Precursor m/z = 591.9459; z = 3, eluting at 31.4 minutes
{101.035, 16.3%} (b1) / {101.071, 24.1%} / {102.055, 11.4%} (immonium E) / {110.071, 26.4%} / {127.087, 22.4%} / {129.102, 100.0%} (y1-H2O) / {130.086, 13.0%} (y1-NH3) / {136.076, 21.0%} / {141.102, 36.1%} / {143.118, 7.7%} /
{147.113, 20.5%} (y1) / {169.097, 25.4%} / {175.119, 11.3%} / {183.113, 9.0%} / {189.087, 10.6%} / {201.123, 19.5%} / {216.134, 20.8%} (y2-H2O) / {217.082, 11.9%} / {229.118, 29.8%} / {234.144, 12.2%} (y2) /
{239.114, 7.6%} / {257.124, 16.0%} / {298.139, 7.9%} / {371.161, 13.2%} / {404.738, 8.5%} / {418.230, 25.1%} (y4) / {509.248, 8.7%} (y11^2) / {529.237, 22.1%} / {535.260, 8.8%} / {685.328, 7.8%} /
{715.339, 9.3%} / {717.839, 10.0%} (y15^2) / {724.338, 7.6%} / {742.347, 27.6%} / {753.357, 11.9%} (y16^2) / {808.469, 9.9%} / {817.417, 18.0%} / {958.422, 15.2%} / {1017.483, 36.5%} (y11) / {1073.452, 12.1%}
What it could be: {"[+43.0058]-GAPASDSKPGSSEAAPSSK": "highly likely"}
Chemical formula: C71H116N22O31
Theoretical neutral mass: 1772.8177 Da
Error: -1.0 ppm
Explained intensity: 39%

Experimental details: The sample derives from Homo sapiens. Fragmentation was done with HCD.